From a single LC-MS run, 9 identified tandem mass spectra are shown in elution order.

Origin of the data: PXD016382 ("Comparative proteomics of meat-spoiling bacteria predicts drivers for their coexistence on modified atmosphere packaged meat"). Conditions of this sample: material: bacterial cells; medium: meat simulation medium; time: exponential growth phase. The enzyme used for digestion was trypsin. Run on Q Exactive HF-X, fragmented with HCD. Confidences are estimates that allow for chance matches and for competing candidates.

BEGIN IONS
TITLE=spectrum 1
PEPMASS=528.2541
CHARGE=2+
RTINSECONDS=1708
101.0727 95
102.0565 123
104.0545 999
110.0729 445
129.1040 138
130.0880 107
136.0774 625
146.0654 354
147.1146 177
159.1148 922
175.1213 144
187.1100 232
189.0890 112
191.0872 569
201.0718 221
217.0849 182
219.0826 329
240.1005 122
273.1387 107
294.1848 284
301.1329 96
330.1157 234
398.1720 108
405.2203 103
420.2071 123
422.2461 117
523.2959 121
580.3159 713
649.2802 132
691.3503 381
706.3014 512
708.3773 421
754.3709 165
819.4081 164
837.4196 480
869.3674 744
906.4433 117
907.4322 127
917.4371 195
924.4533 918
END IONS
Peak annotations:
- y1 +K, 147.1146
- y2 +F, 294.1848
- y3 +Q, 422.2461
- y4 +T, 523.2959
- y5 +G, 580.3159
- y6 +Q, 708.3773
- y7 +E, 837.4196
- y8 +S, 924.4533
- b2 +MS, 219.0826
- y1-18, 129.1040
- y1-17, 130.0880
- y3-17, 405.2203
- y6-17, 691.3503
- y7-18, 819.4081
- y8-18, 906.4433
- y8-17, 907.4322
- b2-18, 201.0718
- b3-18, 330.1157
- a2, 191.0872
- int(SE-28), 189.0890
- int(SE), 217.0849
- Imm-Q, 101.0727
- Imm-E, 102.0565
- Imm-M, 104.0545
Matches:
* MSEQGTQFK 99%
Modifications: none; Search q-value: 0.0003; Protein: Uncharacterized protein (KIJ12_01790, A0A9Q3SWK7); Location: 1-9

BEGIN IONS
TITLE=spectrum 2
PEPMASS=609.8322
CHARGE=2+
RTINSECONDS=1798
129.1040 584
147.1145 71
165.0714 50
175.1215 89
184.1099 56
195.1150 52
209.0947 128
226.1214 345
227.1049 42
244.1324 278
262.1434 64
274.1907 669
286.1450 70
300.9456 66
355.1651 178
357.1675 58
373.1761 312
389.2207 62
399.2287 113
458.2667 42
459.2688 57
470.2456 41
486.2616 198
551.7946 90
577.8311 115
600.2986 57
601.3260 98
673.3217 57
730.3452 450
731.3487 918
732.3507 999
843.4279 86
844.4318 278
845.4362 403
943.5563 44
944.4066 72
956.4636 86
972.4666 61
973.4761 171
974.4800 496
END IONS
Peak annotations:
- y1 +K, 147.1145
- y2 +D, 262.1434
- y5 +PEI, 601.3260
- y8 +TLK, 943.5563
- b7, 844.4318
- y1-18, 129.1040
- y2-18, 244.1324
- y4-18, 486.2616
- precursor-64(2+), 577.8311
Matches:
* M[+15.9949]QTLKPEIDK 90%
Modifications: oxidation on M1; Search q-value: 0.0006
Likely interfering peptide: DKELPEDDVR (2+), giving y1 175.1215, y2 274.1907, b3 373.1761, y3 389.2207, y6 730.3452, y7 843.4279

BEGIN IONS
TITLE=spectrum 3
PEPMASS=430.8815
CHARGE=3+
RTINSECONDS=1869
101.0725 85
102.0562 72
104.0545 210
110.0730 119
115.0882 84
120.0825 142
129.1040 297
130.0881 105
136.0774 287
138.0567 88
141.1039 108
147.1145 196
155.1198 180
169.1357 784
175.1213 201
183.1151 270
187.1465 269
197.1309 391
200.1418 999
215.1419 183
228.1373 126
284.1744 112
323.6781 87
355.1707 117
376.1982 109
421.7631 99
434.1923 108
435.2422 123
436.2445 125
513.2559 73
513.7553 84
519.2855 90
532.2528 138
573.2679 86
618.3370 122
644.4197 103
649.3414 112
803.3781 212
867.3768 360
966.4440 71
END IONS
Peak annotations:
- y1 +K, 147.1145
- y2 +H, 284.1744
- y7, 867.3768
- y7(2+), 434.1923
- y8 +V, 966.4440
- y9(2+) +P, 532.2528
- y9(3+), 355.1707
- b2 +NL, 228.1373
- y1-18, 129.1040
- y1-17, 130.0881
- y7-64, 803.3781
- a2, 200.1418
- Imm-E, 102.0562
- Imm-M, 104.0545
- Imm-H, 110.0730
- Imm-Y, 136.0774
Matches:
* NLPVSGEYM[+15.9949]HK 99%
Modifications: oxidation on M9; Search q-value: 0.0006

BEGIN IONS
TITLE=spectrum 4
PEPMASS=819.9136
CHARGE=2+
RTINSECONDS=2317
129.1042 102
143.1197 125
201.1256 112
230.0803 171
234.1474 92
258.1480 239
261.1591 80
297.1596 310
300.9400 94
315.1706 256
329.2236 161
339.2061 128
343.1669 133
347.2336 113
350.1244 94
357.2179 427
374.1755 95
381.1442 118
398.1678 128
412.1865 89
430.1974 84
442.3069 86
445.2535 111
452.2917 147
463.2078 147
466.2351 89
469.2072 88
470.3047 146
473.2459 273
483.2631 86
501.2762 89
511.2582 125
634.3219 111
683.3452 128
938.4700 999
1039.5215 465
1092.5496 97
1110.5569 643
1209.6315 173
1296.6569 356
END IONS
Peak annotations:
- y2 +NK, 261.1591
- y6, 683.3452
- y9 +PTG, 938.4700
- y10 +T, 1039.5215
- y11 +A, 1110.5569
- y12 +V, 1209.6315
- y13 +S, 1296.6569
- b3 +GDG, 230.0803
- b4 +I, 343.1669
- b5 +S, 430.1974
- y1-18, 129.1042
- y11-18, 1092.5496
- b5-18, 412.1865
- b6-18, 511.2582
- a4, 315.1706
- int(IS), 201.1256
- int(GIS), 258.1480
- int(GISV), 357.2179
Matches:
* GDGISVATPTGSTAYNK 99%
Modifications: none; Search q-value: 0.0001

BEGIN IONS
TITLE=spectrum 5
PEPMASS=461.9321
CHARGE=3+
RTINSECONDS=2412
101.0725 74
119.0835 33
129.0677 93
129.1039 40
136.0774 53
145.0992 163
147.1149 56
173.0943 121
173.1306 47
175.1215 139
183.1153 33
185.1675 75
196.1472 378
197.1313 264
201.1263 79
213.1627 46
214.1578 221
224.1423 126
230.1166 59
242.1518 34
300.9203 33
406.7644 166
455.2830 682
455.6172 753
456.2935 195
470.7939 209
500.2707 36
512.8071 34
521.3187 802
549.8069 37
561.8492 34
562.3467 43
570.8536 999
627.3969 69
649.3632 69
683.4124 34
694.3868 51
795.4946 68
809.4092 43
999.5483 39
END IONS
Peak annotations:
- y1 +K, 147.1149
- y5, 649.3632
- y8(2+) +VNH, 500.2707
- y9(2+) +V, 549.8069
- b2 +TA, 173.0943
- y1-18, 129.1039
- a2, 145.0992
- Imm-Y, 136.0774
Matches:
* TALVVNHPELYK 90%
Modifications: none; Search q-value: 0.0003

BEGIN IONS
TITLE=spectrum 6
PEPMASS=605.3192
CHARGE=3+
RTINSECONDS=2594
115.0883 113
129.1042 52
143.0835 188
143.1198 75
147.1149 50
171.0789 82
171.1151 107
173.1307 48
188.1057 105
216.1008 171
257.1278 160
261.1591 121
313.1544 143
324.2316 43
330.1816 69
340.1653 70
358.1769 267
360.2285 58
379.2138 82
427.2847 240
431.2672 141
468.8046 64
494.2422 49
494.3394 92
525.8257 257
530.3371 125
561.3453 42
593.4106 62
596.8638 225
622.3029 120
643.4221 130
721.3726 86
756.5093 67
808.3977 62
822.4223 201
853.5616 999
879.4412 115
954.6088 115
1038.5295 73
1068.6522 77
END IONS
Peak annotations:
- y3 +FGR, 379.2138
- y4 +D, 494.2422
- y5 +Q, 622.3029
- y6 +V, 721.3726
- y7 +T, 822.4223
- b7, 808.3977
- b8 +A, 879.4412
- a2, 173.1307
Matches:
* VTIHENNAITVQDFGR 90%
Modifications: none; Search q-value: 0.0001
Likely interfering peptide: AANTPIIVAVNK (2+), giving b2 143.0835, y1 147.1149, b3 257.1278, y2 261.1591, b4 358.1769, y3 360.2285, y4 431.2672, y5 530.3371, y6 643.4221, y7 756.5093, y8 853.5616, y9 954.6088, y10 1068.6522

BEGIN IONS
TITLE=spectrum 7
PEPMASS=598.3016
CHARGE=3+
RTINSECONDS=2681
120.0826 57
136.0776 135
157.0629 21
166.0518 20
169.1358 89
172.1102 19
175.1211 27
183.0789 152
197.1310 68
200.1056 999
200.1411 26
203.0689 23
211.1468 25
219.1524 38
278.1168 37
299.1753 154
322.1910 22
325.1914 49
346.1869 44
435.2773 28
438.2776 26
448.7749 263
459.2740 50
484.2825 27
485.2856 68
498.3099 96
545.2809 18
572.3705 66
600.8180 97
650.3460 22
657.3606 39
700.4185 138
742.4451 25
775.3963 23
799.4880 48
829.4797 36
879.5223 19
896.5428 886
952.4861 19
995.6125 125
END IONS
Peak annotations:
- y1 +R, 175.1211
- y2 +F, 322.1910
- y3 +I, 435.2773
- y6 +GHI, 742.4451
- y7 +S, 829.4797
- y11(2+), 600.8180
- y12(2+) +L, 657.3606
- b2 +SD, 203.0689
- Imm-F, 120.0826
- Imm-Y, 136.0776
Matches:
* SDYNLGGEQSGHIIFR 90%
Modifications: none; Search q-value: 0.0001

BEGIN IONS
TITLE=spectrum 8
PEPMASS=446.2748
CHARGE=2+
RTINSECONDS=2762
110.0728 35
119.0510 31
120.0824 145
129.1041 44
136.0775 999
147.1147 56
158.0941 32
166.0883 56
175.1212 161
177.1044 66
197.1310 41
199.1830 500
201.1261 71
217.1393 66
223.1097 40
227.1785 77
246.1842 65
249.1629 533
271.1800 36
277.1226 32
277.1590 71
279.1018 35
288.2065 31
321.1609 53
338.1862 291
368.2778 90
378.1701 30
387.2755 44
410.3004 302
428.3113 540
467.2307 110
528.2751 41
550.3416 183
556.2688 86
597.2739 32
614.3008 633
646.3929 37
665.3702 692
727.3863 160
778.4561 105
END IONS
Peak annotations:
- y1 +R, 175.1212
- y2 +I, 288.2065
- y3 +V, 387.2755
- y4 +Y, 550.3416
- y5 +D, 665.3702
- y6 +I, 778.4561
- b2 +LI, 227.1785
- y1-17, 158.0941
- y2-17, 271.1800
- a2, 199.1830
- int(DY), 279.1018
- int(DYV), 378.1701
- Imm-Y, 136.0775
Matches:
* LIDYVIR 99%
Modifications: none; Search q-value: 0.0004

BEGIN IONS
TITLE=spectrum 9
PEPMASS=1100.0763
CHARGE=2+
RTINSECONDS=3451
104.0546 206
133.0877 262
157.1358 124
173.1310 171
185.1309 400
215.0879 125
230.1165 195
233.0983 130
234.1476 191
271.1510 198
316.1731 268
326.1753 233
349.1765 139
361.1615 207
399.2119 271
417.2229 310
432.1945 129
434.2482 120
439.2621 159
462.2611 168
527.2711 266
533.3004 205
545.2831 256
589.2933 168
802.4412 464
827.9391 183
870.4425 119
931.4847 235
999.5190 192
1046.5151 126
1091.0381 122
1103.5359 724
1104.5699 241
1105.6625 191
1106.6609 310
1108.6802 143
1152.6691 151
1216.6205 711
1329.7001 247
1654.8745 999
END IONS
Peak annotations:
- y2 +SK, 234.1476
- y3 +D, 349.1765
- y4 +L, 462.2611
- y5 +A, 533.3004
- y8 +PTA, 802.4412
- y9 +E, 931.4847
- y10 +D, 1046.5151
- y11 +G, 1103.5359
- y12 +L, 1216.6205
- y13 +I, 1329.7001
- y16 +PDL, 1654.8745
- y16(2+), 827.9391
- b2 +AL, 185.1309
- b3 +M, 316.1731
- b4 +T, 417.2229
- b5 +Q, 545.2831
- b8 +PDL, 870.4425
- b4-18, 399.2119
- b5-18, 527.2711
- a2, 157.1358
- int(MT-18), 215.0879
- int(TQ), 230.1165
- int(MT), 233.0983
- int(PDL), 326.1753
- int(MTQ), 361.1615
- int(PDLI), 439.2621
- Imm-M, 104.0546
Matches:
* ALMTQPDLILGDEPTAALDSK 99%
Modifications: none; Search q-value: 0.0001